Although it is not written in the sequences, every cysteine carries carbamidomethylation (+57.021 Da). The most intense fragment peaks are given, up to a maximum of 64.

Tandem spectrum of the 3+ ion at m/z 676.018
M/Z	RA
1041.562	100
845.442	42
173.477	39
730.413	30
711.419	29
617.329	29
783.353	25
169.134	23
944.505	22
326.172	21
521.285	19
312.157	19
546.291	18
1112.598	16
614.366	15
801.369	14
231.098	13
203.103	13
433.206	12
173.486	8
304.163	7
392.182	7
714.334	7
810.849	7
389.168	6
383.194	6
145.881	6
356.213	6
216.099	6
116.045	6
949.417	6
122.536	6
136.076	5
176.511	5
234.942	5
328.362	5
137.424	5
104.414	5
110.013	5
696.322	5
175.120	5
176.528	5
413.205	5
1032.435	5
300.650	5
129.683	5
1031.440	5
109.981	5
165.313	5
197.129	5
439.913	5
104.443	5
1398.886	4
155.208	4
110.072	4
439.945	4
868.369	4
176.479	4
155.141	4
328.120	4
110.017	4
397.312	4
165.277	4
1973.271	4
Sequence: TEASPLDSLAPVDLALEER (prob. 99%)
Chemical formula: C87H144N22O33
Monoisotopic mass: 2025.0266 Da
Intensity explained: 63%
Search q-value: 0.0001
Protein match: Pyruvate carboxylase (DVU_1834, Q72B06)
Location: 981-999
Explained peaks: 169.134 [internal-PV-CO], 175.120 [y1+], 197.129 [internal-PV], 203.103 [a2+], 231.098 [b2+], 304.163 [y2+], 312.157 [internal-PVD], 326.172 [internal-PLD], 383.194 [internal-APVD], 389.168 [b4+], 413.205 [internal-SPLD], 433.206 [y3+], 521.285 [y9++], 546.291 [y4+], 617.329 [y5+], 696.322 [b7-H2O+], 714.334 [b7+], 730.413 [y6+], 783.353 [b8-H2O+], 801.369 [b8+], 845.442 [y7+], 944.505 [y8+], 1041.562 [y9+], 1112.598 [y10+]

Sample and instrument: The sample is from Nitratidesulfovibrio vulgaris str. Hildenborough. Sample conditions: strain: Hildenborough DSM 644; material: whole cell pellet; treatment: no sulfamethoxazole; dose: 0 µM; medium: hydrogen, acetate, sulfate; time: day 31, late stationary phase; extract: tryptic digest of crude extract. Cleavage enzyme: trypsin. Instrument = Orbitrap Fusion; fragmentation = HCD.